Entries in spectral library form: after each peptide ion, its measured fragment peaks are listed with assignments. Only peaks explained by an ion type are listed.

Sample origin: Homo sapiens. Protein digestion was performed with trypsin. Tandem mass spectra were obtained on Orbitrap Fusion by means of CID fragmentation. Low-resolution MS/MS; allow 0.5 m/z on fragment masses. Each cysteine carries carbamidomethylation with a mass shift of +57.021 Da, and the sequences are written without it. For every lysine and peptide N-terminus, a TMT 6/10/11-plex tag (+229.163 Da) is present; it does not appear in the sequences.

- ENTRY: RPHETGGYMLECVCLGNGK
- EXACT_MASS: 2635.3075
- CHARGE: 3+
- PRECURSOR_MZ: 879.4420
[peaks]
(433.2 37) <y2>
(547.3 25) <y3>
(564.3 16) <b8++>
(587.3 15) <y4-NH3>
(604.3 100) <y4>
(605.2 14) <y4 isotope>
(629.8 25) <b9++>
(686.4 21) <b10++>
(717.4 39) <y5>
(751.0 59) <b11++>
(830.8 52) <b12++>
(860.4 34) <y6-NH3>
(861.4 11) <y6-NH3 isotope>
(873.6 23) <prec-H2O+++>
(946.5 12) <b7-H2O>
(960.5 60) <b14++>
(976.5 18) <y7>
(1017.0 71) <b15++>
(1045.3 32) <b16++>
(1102.6 52) <b17++>
(1126.1 34) <y18++>
(1136.4 27) <y8>
(1265.5 18) <y9>
(1500.7 11) <b11>
//
How sure: very strong

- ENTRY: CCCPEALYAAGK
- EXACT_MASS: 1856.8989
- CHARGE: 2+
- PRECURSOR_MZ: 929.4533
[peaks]
(376.2 22) <y1>
(390.1 14) <b1>
(433.3 38) <y2>
(504.4 40) <y3>
(550.2 23) <b2>
(575.3 43) <y4>
(682.3 34) <a3>
(710.2 47) <b3>
(738.4 65) <y5>
(851.4 58) <y6>
(922.5 23) <y7>
(936.3 46) <b5>
(1007.3 56) <b6>
(1120.4 90) <b7>
(1148.6 100) <y9>
(1283.5 57) <b8>
(1308.7 29) <y10>
(1354.6 54) <b9>
(1425.5 48) <b10>
(1468.6 40) <y11>
(1482.5 22) <b11>
//
How sure: very strong

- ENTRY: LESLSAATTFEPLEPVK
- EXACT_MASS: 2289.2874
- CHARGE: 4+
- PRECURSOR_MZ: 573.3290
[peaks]
(286.7 100) <y3++>
(376.2 52) <y1>
(377.2 12) <y1 isotope>
(475.2 11) <y2>
(543.3 15) <b9-H2O++>
(552.5 16) <b9++>
(555.3 15) <y3-NH3>
(594.4 54) <y8++>
(616.8 16) <b10-H2O++>
(645.0 19) <y9++>
(672.3 26) <b4>
(681.6 31) <b11-H2O++>
(690.1 31) <b11++>
(695.6 29) <y10++>
(730.1 12) <b12-H2O++>
(786.6 23) <b13-H2O++>
(795.5 24) <b13++>
(851.1 57) <b14-H2O++>
(860.0 82) <b14++>
(1379.6 11) <b11>
//
How sure: very strong

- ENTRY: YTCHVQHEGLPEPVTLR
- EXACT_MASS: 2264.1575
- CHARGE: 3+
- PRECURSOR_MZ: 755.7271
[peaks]
(509.8 14) <b6++>
(578.5 17) <b7++>
(585.3 16) <y5>
(624.3 12) <y11++>
(643.2 31) <b8++>
(671.5 43) <b9++>
(728.1 100) <b10++>
(738.1 21) <y13++>
(791.4 18) <b4>
(811.4 59) <y7>
(812.4 30) <y7 isotope>
(841.2 16) <b12++>
(890.4 13) <b5>
(981.5 26) <y9>
(982.5 16) <y9 isotope>
(1018.4 15) <b6>
(1019.4 11) <b6 isotope>
(1110.6 12) <y10>
(1247.5 10) <y11>
//
How sure: very strong

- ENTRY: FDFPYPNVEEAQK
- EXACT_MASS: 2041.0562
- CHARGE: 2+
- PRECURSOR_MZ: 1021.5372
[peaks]
(377.2 18) <b1>
(492.2 100) <b2>
(575.3 13) <y3>
(611.3 14) <a3>
(639.2 35) <b3>
(833.3 10) <y5 or y12++>
(871.5 14) <a5>
(899.4 27) <b5>
(1012.5 12) <prec-H2O++>
(1143.6 68) <y8>
(1338.5 15) <b9>
(1403.7 80) <y10>
(1404.8 17) <y10 isotope>
(1467.6 13) <b10>
(1550.7 91) <y11>
(1551.6 14) <y11 isotope>
//
How sure: very strong